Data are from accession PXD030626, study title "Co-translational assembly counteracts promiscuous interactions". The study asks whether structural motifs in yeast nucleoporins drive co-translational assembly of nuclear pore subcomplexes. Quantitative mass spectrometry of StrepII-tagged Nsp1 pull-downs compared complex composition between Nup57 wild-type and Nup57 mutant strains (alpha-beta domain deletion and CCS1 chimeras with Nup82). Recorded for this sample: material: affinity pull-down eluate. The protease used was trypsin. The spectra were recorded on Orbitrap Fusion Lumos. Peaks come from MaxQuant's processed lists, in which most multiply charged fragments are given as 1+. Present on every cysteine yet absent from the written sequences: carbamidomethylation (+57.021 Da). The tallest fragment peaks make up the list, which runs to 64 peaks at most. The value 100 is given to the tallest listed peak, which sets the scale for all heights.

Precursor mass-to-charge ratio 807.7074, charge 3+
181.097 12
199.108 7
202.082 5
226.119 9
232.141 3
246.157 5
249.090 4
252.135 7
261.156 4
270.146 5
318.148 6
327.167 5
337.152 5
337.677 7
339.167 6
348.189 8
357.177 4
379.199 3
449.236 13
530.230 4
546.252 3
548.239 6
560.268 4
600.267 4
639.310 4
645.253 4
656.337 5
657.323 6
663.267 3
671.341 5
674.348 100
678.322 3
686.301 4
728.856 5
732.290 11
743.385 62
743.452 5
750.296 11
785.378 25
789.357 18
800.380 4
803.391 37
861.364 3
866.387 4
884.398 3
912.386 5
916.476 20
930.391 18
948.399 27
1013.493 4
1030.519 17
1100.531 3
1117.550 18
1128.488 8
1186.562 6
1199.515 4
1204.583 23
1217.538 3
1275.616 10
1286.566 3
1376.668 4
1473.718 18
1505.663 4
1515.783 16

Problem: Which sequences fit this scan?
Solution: LGM[Oxidation]TEDSPTPTASSNIEPQTSNK
Probability correct: 0.99

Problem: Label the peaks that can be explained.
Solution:
- 181.10: internal PT-H2O
- 199.11: internal PT
- 202.08: internal SN
- 226.12: internal PQ
- 249.09: internal M[Oxidation]T
- 252.14: internal PTA-H2O
- 261.16: y2
- 270.15: internal PTA
- 318.15: b3
- 327.17: internal PQT
- 337.68: y6^2
- 339.17: internal NIE-H2O
- 348.19: y3
- 357.18: internal NIE
- 449.24: y4
- 530.23: b5-H2O
- 548.24: b5
- 560.27: y5-NH3
- 645.25: b6-H2O
- 656.34: y6-H2O
- 657.32: y6-NH3
- 663.27: b6
- 674.35: y6
- 686.30: b7-CH4SO
- 728.86: y14-NH3^2
- 732.29: b7-H2O
- 750.30: b7
- 785.38: y7-H2O
- 803.39: y7
- 884.40: b9-CH4SO
- 916.48: y8
- 930.39: b9-H2O
- 948.40: b9
- 1013.49: y9-NH3
- 1030.52: y9
- 1100.53: y10-NH3
- 1117.55: y10
- 1128.49: b11-H2O
- 1186.56: y11-H2O
- 1204.58: y11
- 1217.54: b12
- 1275.62: y12
- 1286.57: b13-H2O
- 1376.67: y13
- 1473.72: y14

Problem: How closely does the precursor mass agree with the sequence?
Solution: Calculation gives m/z 807.7077, hence an error of -0.4 ppm.

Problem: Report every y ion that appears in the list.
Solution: y2, y3, y4, y6, y7, y8, y9, y10, y11, y12, y13 and y14.